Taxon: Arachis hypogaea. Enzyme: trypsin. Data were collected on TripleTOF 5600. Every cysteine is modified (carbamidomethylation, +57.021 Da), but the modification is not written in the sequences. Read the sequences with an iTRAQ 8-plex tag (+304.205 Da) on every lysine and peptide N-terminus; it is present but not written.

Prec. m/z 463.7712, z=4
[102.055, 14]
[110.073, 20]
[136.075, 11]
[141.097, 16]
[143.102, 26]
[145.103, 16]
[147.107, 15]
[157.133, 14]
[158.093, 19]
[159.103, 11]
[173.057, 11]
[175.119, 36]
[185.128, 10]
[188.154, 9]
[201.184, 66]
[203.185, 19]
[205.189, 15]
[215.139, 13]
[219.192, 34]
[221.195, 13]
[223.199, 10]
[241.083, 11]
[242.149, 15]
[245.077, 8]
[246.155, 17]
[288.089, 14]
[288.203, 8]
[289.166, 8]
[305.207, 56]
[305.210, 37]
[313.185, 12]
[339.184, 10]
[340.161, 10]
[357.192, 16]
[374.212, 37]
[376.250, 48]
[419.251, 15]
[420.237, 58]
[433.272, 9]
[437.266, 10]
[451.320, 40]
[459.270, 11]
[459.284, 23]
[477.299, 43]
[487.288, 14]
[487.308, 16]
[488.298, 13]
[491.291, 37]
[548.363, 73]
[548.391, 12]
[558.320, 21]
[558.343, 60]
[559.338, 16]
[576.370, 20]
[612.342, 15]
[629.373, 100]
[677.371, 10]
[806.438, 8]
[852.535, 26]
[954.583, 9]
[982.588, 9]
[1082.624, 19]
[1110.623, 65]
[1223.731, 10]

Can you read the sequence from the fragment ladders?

Converting the precursor at m/z 463.7712 (4+) to neutral mass gives 1851.056 Da.

Reading from the C-terminal end, the y series starts at water plus a proton (19.018):
y1 175.119: +156.101 = R
y2 246.155: +71.036 = A
y3 374.212: +128.057 = Q
y4 487.308: +113.096 = L/I
y5 558.343: +71.035 = A
y6 629.373: +71.030 = A
Intact peptide (MH+) less the final y ion: 1222.69 = an unassigned stretch

b ions: N-terminus first, starting mass one proton (1.007):
b1 420.237: +419.230 = D with the terminal +304.21
b2 852.535: +432.298 = K(+304.21)
b4 1110.623: +258.088 = a mass that would fit E + E

Joining the ladders at b 1110.623 and y 629.373: 113.07 = L/I

That gives DK[258.088]LAALQAR; these steps do not settle the rest. Leu and Ile weigh the same, so both are written L.

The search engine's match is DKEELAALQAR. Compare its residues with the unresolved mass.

EE accounts for the 258.088 gap (calc. 258.085).
Calculated mass 1851.068 Da; observed 1851.056 Da.

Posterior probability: 0.90
Annotated peaks: imm E at 102.055 | y1-17 at 158.093 | y1 at 175.119 | y2 at 246.155 | intact tag at 305.210 | internal ALQ at 313.185 | y3-17 at 357.192 | y3 at 374.212 | b1 at 420.237 | p-18^4 at 459.270 | y4 at 487.308 | b3^2 at 491.291 | y5 at 558.343 | y6-17 at 612.342 | y6 at 629.373 | b2 at 852.535 | a4 at 1082.624 | b4 at 1110.623 | b5 at 1223.731